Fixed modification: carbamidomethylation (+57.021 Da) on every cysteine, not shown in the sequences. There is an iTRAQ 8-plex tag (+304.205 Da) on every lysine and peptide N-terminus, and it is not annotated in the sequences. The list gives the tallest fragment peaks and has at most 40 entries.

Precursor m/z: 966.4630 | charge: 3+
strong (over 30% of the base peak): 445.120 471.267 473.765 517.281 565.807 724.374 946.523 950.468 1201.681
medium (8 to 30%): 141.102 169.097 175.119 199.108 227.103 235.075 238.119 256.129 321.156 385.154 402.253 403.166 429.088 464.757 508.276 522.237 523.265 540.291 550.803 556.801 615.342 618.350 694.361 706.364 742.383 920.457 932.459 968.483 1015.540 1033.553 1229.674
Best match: unidentified

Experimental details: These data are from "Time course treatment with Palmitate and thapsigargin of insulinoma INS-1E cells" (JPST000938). Taxon: Rattus rattus. Recorded for this sample: material: INS-1E insulinoma cells; strain: INS-1E. Enzyme used for proteolysis: trypsin. Spectra were acquired by HCD fragmentation; the instrument was LTQ Orbitrap Velos.